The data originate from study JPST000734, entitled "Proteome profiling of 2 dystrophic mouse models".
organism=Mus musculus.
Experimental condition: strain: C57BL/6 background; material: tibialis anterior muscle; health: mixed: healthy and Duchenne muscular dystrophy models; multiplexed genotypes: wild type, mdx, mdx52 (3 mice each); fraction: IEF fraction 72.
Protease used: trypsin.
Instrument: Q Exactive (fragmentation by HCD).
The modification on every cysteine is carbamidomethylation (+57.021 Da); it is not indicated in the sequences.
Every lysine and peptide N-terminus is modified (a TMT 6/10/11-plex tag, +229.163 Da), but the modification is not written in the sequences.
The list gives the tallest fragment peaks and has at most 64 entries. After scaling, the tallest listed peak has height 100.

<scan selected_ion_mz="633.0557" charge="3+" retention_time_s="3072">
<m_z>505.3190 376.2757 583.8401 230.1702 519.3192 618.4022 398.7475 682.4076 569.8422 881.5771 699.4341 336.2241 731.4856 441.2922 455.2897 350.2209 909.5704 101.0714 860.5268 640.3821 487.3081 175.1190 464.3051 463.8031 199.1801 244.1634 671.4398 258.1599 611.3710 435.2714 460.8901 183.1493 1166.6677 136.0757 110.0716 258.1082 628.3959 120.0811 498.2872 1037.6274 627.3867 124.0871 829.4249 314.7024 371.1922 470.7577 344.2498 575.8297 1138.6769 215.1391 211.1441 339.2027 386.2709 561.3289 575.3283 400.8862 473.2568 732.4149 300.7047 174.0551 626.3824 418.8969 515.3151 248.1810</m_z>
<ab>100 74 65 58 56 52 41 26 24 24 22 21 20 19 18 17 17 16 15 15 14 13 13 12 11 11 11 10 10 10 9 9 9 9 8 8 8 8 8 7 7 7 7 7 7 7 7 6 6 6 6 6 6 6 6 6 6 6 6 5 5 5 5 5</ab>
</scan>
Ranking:
1) RELAPLQELIEK - near certain
Modified residues: only the fixed ones | Calculated monoisotopic mass: 1896.1450 Da | Explained intensity: 76% | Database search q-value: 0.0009 | Neutral mass: 1896.145 Da
Fragment assignments: y1 = 376.2757, y2 = 505.3190, y3 = 618.4022, y4 = 731.4856, y5 = 860.5268, b1 = 386.2709, b2 = 515.3151, b2++ = 258.1599, b3 = 628.3959, b3++ = 314.7024, b4 = 699.4341, b4++ = 350.2209, b5++ = 398.7475, b6 = 909.5704, b6++ = 455.2897, b7 = 1037.6274, b7++ = 519.3192, b8 = 1166.6677, b8++ = 583.8401, b9++ = 640.3821, y2-H2O = 487.3081, y9-H2O++ = 626.3824, b2-NH3 = 498.2872, b3-NH3 = 611.3710, b4-NH3 = 682.4076, b8-NH3++ = 575.3283, a4 = 671.4398, a6 = 881.5771, a8 = 1138.6769, internal PL-CO = 183.1493, internal PL = 211.1441, internal QE = 258.1082, internal PLQ = 339.2027, internal LQE = 371.1922, imm Q = 101.0714, cleaved tag = 230.1702, b8-NH3++ M+1 = 575.8297